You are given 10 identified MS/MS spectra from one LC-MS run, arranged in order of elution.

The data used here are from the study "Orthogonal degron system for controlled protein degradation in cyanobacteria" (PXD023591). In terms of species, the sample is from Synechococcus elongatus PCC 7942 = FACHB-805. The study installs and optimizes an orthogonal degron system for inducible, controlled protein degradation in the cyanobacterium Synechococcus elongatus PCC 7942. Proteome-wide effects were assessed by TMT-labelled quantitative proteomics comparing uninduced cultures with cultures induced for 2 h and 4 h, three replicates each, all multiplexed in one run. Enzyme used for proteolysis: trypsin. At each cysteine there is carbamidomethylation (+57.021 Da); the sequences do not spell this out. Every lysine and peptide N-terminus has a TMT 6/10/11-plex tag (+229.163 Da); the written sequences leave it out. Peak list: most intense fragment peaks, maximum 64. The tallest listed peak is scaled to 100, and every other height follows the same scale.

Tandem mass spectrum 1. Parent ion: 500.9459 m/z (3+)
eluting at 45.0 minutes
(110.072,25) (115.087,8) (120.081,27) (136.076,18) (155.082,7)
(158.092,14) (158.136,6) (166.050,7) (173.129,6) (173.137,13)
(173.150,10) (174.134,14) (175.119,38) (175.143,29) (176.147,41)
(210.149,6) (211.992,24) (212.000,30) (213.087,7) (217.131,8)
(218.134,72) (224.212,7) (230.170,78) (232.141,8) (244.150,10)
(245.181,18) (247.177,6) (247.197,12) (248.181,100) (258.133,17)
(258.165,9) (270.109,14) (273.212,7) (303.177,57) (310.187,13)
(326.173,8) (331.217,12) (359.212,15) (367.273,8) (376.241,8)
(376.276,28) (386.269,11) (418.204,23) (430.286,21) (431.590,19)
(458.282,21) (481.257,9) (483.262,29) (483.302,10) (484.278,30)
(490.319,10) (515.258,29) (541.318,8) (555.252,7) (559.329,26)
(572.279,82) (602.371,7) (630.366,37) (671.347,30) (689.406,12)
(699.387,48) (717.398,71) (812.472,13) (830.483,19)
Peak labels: y1 = 175.119; y2 = 232.141; y3 = 303.177; y4 = 418.204; y5 = 515.258; y5^2+ = 258.133; y6 = 572.279; y7 = 671.347; b1 = 359.212; b2 = 458.282; b3 = 559.329; b4 = 630.366; b5 = 717.398; b6 = 830.483; y1-NH3 = 158.092; y6-NH3 = 555.252; b3-H2O = 541.318; b5-H2O = 699.387; b6-H2O = 812.472; a1 = 331.217; a2 = 430.286; a4 = 602.371; a5 = 689.406; GP internal = 155.082; PD internal = 213.087; GPD internal = 270.109; cleaved tag = 230.170
ID: EVTASLVGPDAGR
Estimated confidence: very high, 99%
Other candidates: none found
Calculated monoisotopic mass: 1499.8147 Da
Error: +0.8 ppm
Intensity explained: 51%
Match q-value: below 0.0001
Source protein: Allophycocyanin beta chain (apcB, P06113)
Precursor neutral mass: 1499.816 Da

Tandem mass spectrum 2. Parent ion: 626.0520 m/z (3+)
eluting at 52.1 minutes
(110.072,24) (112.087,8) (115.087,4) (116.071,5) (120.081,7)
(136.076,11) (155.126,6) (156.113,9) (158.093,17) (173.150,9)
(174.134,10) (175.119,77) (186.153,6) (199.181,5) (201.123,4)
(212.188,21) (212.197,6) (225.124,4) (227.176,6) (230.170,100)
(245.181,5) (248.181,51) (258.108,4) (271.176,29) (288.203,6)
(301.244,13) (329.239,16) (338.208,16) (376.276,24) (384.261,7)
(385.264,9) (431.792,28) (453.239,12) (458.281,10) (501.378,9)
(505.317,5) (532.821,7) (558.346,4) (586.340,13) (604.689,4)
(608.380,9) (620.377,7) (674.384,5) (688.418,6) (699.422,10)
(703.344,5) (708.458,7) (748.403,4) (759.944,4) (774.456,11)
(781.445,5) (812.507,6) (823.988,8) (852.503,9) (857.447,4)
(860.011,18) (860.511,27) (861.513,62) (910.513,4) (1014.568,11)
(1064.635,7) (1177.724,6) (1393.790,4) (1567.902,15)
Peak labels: y1 = 376.276; y2 = 505.317; y3^2+ = 431.792; y5 = 1064.635; y5^2+ = 532.821; y6 = 1177.724; y9^2+ = 774.456; b1 = 329.239; b2 = 458.281; b3 = 586.340; b4 = 699.422; b5 = 812.507; b7 = 1014.568; a1 = 301.244; a3 = 558.346; parent-NH3^3+ = 620.377; cleaved tag = 230.170
ID: VEQLLSDKEK
Estimated confidence: very high, 99%
Other candidates: none found
Calculated monoisotopic mass: 1875.1286 Da
Error: +3.0 ppm
Intensity explained: 32%
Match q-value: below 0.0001
Source protein: Ribosome-recycling factor (frr, Q31QY0)
Precursor neutral mass: 1875.134 Da

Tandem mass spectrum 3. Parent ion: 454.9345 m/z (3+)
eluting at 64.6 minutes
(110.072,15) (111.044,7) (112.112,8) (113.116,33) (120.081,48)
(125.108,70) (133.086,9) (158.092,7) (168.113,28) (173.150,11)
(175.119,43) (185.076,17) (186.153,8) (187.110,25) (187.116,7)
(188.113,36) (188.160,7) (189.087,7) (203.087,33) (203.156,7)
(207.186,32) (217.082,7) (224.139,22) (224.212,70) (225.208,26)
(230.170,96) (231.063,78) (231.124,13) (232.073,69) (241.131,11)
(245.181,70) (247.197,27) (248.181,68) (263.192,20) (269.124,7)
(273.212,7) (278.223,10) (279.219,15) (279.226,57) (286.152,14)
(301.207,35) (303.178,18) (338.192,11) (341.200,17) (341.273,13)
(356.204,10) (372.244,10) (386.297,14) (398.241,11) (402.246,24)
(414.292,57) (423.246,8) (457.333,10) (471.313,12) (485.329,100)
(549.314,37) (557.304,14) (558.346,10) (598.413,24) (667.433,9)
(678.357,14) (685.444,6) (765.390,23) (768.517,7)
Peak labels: y1 = 175.119; y2 = 303.178; y3 = 402.246; y4 = 549.314; y5 = 678.357; y6 = 765.390; b1 = 301.207; b2 = 414.292; b3 = 485.329; b4 = 598.413; b5 = 685.444; y1-NH3 = 158.092; y2-NH3 = 286.152; b5-H2O = 667.433; a1 = 273.212; a2 = 386.297; a3 = 457.333; immonium F = 120.081; cleaved tag = 230.170
ID: AIALSEFVQR
Estimated confidence: very high, 99%
Other candidates: none found
Calculated monoisotopic mass: 1361.7870 Da
Error: -3.9 ppm
Intensity explained: 36%
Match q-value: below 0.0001
Source protein: Xaa-Pro aminopeptidase (Synpcc7942_0075, Q31S62)
Precursor neutral mass: 1361.782 Da

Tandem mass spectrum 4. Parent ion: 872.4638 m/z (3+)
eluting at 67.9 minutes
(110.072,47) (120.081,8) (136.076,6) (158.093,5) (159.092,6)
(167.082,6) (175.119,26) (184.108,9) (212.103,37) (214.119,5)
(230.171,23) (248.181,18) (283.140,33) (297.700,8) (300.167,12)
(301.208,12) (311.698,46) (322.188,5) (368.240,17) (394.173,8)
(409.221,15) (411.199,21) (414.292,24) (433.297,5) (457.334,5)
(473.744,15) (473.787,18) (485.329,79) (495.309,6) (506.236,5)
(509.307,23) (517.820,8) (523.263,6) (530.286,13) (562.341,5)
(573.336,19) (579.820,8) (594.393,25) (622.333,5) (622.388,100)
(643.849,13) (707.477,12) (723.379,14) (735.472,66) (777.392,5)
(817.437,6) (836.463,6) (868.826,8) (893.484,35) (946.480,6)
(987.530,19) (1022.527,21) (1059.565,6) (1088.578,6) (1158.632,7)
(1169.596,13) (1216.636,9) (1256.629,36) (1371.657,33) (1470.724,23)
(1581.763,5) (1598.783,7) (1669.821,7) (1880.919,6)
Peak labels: y1 = 175.119; y3 = 409.221; y4 = 523.263; y5 = 622.333; y6 = 723.379; y7 = 836.463; y8 = 893.484; y9 = 1022.527; y10 = 1169.596; y11 = 1256.629; y12 = 1371.657; y13 = 1470.724; y14 = 1598.783; y15 = 1669.821; y17 = 1880.919; b1 = 301.208; b2 = 414.292; b3 = 485.329; b4 = 622.388; b4^2+ = 311.698; b5 = 735.472; b5^2+ = 368.240; b7^2+ = 473.787; b8^2+ = 509.307; b9^2+ = 573.336; y1-NH3 = 158.093; y4-NH3 = 506.236; y14-NH3 = 1581.763; a3 = 457.334; a4 = 594.393; a5 = 707.477; PN-CO internal = 184.108; PN internal = 212.103; VN internal = 214.119; PNA internal = 283.140; IAH internal = 322.188; PNAQ internal = 411.199; immonium H = 110.072; immonium F = 120.081; immonium Y = 136.076; cleaved tag = 230.171
ID: AIAHLPNAQVDSFEGLTVNYAR
Estimated confidence: very high, 99%
Other candidates: none found
Calculated monoisotopic mass: 2614.3706 Da
Error: -0.4 ppm
Intensity explained: 82%
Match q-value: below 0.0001
Source protein: Phosphopantetheine adenylyltransferase (coaD, Q55235)
Precursor neutral mass: 2614.370 Da

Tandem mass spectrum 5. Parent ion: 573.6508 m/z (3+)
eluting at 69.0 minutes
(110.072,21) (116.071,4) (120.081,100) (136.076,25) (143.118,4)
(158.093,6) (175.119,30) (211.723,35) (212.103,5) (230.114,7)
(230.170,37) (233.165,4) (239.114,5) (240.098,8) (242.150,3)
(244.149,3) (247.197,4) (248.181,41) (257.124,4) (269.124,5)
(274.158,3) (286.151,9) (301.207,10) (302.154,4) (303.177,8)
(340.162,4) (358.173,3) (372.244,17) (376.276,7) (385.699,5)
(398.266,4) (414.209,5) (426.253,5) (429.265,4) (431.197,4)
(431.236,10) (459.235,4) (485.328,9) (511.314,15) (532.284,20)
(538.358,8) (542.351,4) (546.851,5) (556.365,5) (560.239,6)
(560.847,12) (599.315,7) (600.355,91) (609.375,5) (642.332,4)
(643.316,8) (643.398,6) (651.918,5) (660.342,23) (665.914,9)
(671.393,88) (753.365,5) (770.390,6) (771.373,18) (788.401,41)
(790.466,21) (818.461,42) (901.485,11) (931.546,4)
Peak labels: y1 = 175.119; y2 = 303.177; y3 = 431.236; y4 = 532.284; y5 = 660.342; y6 = 788.401; y7 = 901.485; b1 = 301.207; b2 = 372.244; b3 = 485.328; b4 = 600.355; b5 = 671.393; b6 = 818.461; b7 = 931.546; y1-NH3 = 158.093; y2-NH3 = 286.151; y3-NH3 = 414.209; y5-H2O = 642.332; y5-NH3 = 643.316; y6-H2O = 770.390; y6-NH3 = 771.373; y6-H2O^2+ = 385.699; a5 = 643.398; a6 = 790.466; QT-H2O internal = 212.103; QT internal = 230.114; IQ internal = 242.150; QQ internal = 257.124; QQT-H2O internal = 340.162; QQT internal = 358.173; immonium F = 120.081; cleaved tag = 230.170
ID: AALDAFIQQTQQR
Estimated confidence: very high, 99%
Other candidates: none found
Calculated monoisotopic mass: 1717.9314 Da
Error: -0.5 ppm
Intensity explained: 70%
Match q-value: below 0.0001
Source protein: Argininosuccinate synthase (argG, Q31SC8)
Precursor neutral mass: 1717.931 Da

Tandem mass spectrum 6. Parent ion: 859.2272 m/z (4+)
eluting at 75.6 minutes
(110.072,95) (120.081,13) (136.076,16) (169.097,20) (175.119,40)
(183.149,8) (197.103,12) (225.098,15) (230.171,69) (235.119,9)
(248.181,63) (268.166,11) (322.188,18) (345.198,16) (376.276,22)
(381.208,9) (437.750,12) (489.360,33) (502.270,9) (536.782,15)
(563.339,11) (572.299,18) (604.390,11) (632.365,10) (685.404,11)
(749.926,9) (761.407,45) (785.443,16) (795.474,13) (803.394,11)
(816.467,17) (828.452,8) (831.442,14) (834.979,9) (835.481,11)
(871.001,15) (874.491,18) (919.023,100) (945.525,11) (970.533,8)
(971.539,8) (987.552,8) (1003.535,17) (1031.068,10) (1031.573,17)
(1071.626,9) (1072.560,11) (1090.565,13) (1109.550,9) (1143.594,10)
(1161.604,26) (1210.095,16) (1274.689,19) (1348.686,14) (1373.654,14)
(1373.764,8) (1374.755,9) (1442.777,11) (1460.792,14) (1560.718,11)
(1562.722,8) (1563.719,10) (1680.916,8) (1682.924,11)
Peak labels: y1 = 376.276; y2 = 489.360; y3 = 604.390; y5 = 816.467; y11^2+ = 685.404; y12^2+ = 749.926; y13^2+ = 785.443; y14^2+ = 834.979; y16^2+ = 919.023; y17^2+ = 987.552; y18^2+ = 1031.068; b4 = 632.365; b5 = 761.407; b6 = 874.491; b7 = 1003.535; b8 = 1090.565; b9 = 1161.604; b10 = 1274.689; b11 = 1373.764; b12 = 1460.792; b8-H2O = 1072.560; b9-H2O = 1143.594; b12-H2O = 1442.777; PA internal = 169.097; SH-CO internal = 197.103; SH internal = 225.098; HP internal = 235.119; PAV internal = 268.166; immonium H = 110.072; cleaved tag = 230.171; y14^2+ iso1 = 835.481; y18^2+ iso1 = 1031.573
ID: LGTMEIESALVSHPAVAEAAVVGRPDDLK
Estimated confidence: very high, 99%
Other candidates: none found
Calculated monoisotopic mass: 3432.8692 Da
Error: +3.0 ppm
Intensity explained: 61%
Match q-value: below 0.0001
Source protein: Acetyl-coenzyme A synthetase (acsA, Q31NI7)
Precursor neutral mass: 3432.880 Da

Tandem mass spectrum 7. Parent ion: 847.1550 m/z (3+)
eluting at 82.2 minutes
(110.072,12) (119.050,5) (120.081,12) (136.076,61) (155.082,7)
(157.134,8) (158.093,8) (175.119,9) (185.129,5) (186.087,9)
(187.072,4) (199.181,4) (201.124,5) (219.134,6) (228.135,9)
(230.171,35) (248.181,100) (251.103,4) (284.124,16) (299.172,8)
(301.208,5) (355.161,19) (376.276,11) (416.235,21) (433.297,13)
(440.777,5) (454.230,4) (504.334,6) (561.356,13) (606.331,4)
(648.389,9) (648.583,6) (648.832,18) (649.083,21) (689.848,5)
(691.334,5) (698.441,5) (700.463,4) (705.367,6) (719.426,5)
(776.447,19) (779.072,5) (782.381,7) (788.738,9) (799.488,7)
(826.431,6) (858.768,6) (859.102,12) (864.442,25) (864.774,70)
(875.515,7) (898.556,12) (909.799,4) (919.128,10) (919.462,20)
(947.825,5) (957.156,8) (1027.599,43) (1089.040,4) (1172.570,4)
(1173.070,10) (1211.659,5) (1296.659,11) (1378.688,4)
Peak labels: y1 = 376.276; y2 = 433.297; y3 = 504.334; y4 = 561.356; y5 = 648.389; y6 = 719.426; y7 = 776.447; y8 = 875.515; b4 = 698.441; b5 = 799.488; b6 = 898.556; b7 = 1027.599; cleaved tag = 230.171
ID: QLNLTVEPGEAVALVGASGAGK
Estimated confidence: very high, 99%
Other candidates: none found
Calculated monoisotopic mass: 2538.4423 Da
Error: +0.3 ppm
Intensity explained: 22%
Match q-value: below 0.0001
Precursor neutral mass: 2538.443 Da

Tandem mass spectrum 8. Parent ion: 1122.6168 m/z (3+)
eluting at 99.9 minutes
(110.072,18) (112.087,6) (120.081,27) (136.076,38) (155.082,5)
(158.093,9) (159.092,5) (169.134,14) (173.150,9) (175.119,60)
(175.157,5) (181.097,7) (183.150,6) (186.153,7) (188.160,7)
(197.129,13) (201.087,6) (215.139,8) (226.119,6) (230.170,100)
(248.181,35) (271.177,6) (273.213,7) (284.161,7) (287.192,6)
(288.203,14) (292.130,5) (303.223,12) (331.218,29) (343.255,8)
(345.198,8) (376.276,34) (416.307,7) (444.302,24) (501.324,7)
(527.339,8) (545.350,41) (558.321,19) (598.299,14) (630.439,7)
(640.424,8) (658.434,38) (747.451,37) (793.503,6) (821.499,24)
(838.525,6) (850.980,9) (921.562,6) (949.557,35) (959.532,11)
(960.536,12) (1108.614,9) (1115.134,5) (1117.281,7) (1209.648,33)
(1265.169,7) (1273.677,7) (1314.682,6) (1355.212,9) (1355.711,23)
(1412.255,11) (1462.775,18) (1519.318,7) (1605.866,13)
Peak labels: y1 = 175.119; y2 = 288.203; y7 = 747.451; y9 = 959.532; y10^2+ = 558.321; b1 = 331.218; b2 = 444.302; b3 = 545.350; b4 = 658.434; b5 = 821.499; b6 = 949.557; y1-NH3 = 158.093; y2-NH3 = 271.177; y12-NH3 = 1314.682; b3-H2O = 527.339; b4-H2O = 640.424; a1 = 303.223; a2 = 416.307; a4 = 630.439; a5 = 793.503; a6 = 921.562; PV-CO internal = 169.134; PV internal = 197.129; AE internal = 201.087; LT internal = 215.139; QP internal = 226.119; PVS internal = 284.161; YQ internal = 292.130; immonium R-NH3 = 112.087; immonium F = 120.081; immonium Y = 136.076; cleaved tag = 230.170; y9 iso1 = 960.536
ID: TLTLYQPVSFSAEALALTDRPDFAAAVLR
Estimated confidence: high, 90%
Other candidates: none found
Calculated monoisotopic mass: 3364.8234 Da
Error: +1.5 ppm
Intensity explained: 64%
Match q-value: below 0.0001
Source protein: Probable mannosyltransferase (Synpcc7942_1887, Q31M02)
Precursor neutral mass: 3364.829 Da

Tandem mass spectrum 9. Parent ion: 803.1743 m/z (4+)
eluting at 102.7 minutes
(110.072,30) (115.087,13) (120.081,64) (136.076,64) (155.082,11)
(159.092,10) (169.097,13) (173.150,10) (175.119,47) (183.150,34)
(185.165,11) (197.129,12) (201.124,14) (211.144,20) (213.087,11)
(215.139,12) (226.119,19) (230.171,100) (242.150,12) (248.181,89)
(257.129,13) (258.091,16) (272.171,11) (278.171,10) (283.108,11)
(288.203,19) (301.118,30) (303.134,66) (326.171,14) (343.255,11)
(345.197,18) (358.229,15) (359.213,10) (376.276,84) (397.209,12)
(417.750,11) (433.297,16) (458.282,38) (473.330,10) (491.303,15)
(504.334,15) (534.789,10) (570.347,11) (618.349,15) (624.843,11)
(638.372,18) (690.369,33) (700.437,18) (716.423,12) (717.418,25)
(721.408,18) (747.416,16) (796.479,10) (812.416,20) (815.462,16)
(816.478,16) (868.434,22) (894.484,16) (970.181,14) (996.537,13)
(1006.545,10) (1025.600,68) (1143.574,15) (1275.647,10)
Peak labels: y1 = 175.119; y2 = 288.203; y6 = 700.437; y7 = 815.462; y9 = 1025.600; b1 = 359.213; b2 = 458.282; b5 = 812.416; b7 = 996.537; b8 = 1143.574; GPA internal = 226.119; PID internal = 326.171; PIDA internal = 397.209; immonium Y = 136.076; cleaved tag = 230.171
ID: EVPPCLAM[+15.9949]PCPSYGPALVPIDAVIELR
Estimated confidence: high, 90%
Other candidates: none found
Calculated monoisotopic mass: 3208.6537 Da
Error: +4.5 ppm
Intensity explained: 33%
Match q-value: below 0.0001
Precursor neutral mass: 3208.668 Da

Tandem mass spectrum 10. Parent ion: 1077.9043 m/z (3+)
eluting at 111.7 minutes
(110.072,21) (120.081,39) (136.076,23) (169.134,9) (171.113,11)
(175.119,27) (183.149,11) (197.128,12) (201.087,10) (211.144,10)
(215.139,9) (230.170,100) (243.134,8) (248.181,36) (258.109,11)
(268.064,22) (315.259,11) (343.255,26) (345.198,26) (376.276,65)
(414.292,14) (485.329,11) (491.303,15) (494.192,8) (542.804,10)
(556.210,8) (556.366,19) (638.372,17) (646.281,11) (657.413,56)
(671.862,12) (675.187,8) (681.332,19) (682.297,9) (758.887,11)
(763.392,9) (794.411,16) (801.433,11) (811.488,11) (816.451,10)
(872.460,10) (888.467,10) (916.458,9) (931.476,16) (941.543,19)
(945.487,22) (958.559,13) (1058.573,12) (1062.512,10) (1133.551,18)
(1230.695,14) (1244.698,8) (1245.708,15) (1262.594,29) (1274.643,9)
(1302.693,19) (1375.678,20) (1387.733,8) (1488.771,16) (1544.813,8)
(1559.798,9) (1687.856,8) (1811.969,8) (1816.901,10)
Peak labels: y1 = 175.119; y6 = 681.332; y7 = 794.411; y8 = 931.476; y9 = 1062.512; y10 = 1133.551; y11 = 1262.594; y12 = 1375.678; y13 = 1488.771; y14 = 1559.798; y15 = 1687.856; y16 = 1816.901; y26^3+ = 916.458; b1 = 343.255; b2 = 414.292; b3 = 485.329; b4 = 556.366; b5 = 657.413; b7 = 811.488; b8 = 958.559; b12 = 1302.693; b14 = 1544.813; a1 = 315.259; LG internal = 171.113; AE internal = 201.087; EI-CO internal = 215.139; EI internal = 243.134; EQ internal = 258.109; immonium H = 110.072; immonium F = 120.081; cleaved tag = 230.170
ID: LAAATPGFSGAEIEQALIEAMHLGFSQSR
Estimated confidence: high, 90%
Other candidates: none found
Calculated monoisotopic mass: 3230.6597 Da
Error: +9.7 ppm
Intensity explained: 55%
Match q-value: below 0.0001
Source protein: Uncharacterized AAA domain-containing protein ycf46 (Synpcc7942_1620, Q31MR9)
Precursor neutral mass: 3230.691 Da